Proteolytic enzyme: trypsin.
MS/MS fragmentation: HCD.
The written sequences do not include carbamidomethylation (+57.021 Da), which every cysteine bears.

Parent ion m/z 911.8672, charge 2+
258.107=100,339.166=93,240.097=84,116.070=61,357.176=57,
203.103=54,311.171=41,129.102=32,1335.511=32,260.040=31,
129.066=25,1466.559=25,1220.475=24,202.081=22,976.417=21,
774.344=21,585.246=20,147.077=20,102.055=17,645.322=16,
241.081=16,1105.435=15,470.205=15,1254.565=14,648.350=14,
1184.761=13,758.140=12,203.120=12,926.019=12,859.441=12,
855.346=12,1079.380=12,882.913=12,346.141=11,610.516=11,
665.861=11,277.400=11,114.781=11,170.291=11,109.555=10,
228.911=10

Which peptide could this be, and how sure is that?
#1 EQVMDDESDEKEANSP - 0.99

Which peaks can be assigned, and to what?
- y1+, 116.070
- y2+, 203.103
- y6+, 645.322
- y9+, 976.417
- y11+, 1220.475
- y12+, 1335.511
- y13+, 1466.559
- b2+, 258.107
- b3+, 357.176
- b2-H2O+, 240.097
- b2-NH3+, 241.081
- b3-H2O+, 339.166
- b4-H2O+, 470.205
- a1+, 102.055
- int(NS), 202.081
- int(VMD), 346.141

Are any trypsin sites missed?
The peptide has 1, after K11.

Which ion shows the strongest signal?
m/z 258.107 is labelled b2+, which refers to the first 2 residues (EQ), charge 1+.

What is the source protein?
NFU1 iron-sulfur cluster scaffold homolog, mitochondrial (NFU1, Q9UMS0), residues 239 to 254.

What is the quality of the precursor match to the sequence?
With a calculated m/z of 911.8678, the error comes to -0.7 ppm.